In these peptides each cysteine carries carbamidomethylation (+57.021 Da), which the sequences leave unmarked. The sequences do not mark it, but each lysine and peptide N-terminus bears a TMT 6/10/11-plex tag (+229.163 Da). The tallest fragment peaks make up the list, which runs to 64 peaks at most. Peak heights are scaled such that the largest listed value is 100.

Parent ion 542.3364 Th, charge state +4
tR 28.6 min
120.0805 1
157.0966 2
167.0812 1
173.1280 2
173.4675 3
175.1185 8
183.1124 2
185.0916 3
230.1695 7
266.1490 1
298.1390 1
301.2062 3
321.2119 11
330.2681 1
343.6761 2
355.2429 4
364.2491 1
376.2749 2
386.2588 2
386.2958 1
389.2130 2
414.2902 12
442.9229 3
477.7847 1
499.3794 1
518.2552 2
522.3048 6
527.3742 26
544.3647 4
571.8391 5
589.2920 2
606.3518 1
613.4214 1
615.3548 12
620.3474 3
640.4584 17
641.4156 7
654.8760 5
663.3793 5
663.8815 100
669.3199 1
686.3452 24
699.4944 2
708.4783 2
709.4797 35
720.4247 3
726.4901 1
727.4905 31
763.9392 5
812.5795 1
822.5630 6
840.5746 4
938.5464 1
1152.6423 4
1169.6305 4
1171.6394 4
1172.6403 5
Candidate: AILLSLPSVKPAEVDR
Certainty: high
Chemical formula: C93[13C]8H174N22[15N]2O27 | Error: -1.1 ppm | Bonds covered: 14 of 15 | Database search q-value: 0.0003 | From protein: Importin N-terminal domain-containing protein (CTHT_0048410, G0SB02) | Position in protein: 1177-1192 | Observed mass: 2165.316 Da | Residues the ladder does not order: V14-D15
Labelled peaks:
175.1185 y1
389.2130 y3
518.2552 y4
589.2920 y5
686.3452 y6
343.6761 y6^2+
522.3048 y7^2+
571.8391 y8^2+
615.3548 y9^2+
663.8815 y10^2+
442.9229 y10^3+
720.4247 y11^2+
763.9392 y12^2+
301.2062 b1
414.2902 b2
527.3742 b3
640.4584 b4
727.4905 b5
840.5746 b6
669.3199 y6-NH3
606.3518 y9-H2O^2+
654.8760 y10-H2O^2+
709.4797 b5-H2O
822.5630 b6-H2O
386.2958 a2
499.3794 a3
699.4944 a5
812.5795 a6
157.0966 PS-CO internal
167.0812 PS-H2O internal
185.0916 PS internal
298.1390 PAE internal
544.3647 SVK internal
641.4156 PSVK internal
230.1695 intact tag

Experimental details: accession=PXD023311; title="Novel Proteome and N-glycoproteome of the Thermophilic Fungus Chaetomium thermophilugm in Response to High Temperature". Species of origin: Thermochaetoides thermophila. Experimental condition: strain: CGMCC 3.17990; material: mycelium; medium: CCM medium; time: 3 days growth; temperature: 30, 50 and 55 °C mixed in one TMT set; fraction: 8. Cleavage enzyme: trypsin. Instrument: Q Exactive Plus, HCD.